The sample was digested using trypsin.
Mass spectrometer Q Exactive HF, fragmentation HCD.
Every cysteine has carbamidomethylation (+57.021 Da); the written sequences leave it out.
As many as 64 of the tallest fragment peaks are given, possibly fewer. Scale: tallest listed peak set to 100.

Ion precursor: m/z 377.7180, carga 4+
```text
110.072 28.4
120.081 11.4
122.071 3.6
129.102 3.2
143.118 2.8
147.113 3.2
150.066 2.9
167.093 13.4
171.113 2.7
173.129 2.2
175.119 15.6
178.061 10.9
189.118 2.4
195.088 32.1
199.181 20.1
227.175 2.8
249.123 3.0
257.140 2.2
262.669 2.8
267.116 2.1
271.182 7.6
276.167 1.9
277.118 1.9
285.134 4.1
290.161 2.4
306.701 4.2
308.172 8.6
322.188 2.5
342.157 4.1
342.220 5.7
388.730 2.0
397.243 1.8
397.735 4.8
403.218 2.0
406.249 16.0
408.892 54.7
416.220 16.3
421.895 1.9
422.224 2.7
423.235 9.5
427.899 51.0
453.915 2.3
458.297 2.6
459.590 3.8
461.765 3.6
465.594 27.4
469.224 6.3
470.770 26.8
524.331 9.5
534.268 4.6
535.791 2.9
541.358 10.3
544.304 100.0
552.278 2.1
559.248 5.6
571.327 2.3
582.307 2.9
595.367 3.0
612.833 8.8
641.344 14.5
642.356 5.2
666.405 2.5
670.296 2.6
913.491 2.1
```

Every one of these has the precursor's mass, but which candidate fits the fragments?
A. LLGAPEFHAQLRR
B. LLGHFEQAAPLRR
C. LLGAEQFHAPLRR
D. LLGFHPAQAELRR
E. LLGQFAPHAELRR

(B)
Matched fragment ions of the b and y series: 7 for A, 14 for B, 10 for C, 8 for D and 7 for E.

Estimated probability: 0.99
Labelled peaks: {"y9++": 544.30, "y10+++": 408.89, "y11+++": 427.90, "internal GH": 195.09, "immonium H": 110.07, "y12+++": 465.59, "y8++": 470.77, "a2+": 199.18, "y7++": 406.25, "y1+": 175.12, "y11++": 641.34, "internal GH-CO": 167.09, "immonium F": 120.08, "y4+": 541.36, "y4-NH3+": 524.33, "y10++": 612.83, "internal LGH": 308.17, "y4++": 271.18, "y6++": 342.22, "y7-NH3++": 397.74, "y5++": 306.70, "internal HF": 285.13, "internal GHF": 342.16, "y8-H2O++": 461.77, "y5-NH3+": 595.37, "internal FE-CO": 249.12, "y9-NH3++": 535.79, "b2+": 227.18, "y4-NH3++": 262.67, "internal LG-CO": 143.12, "internal LG": 171.11, "y6-NH3+": 666.41, "internal HF-CO": 257.14, "internal FE": 277.12}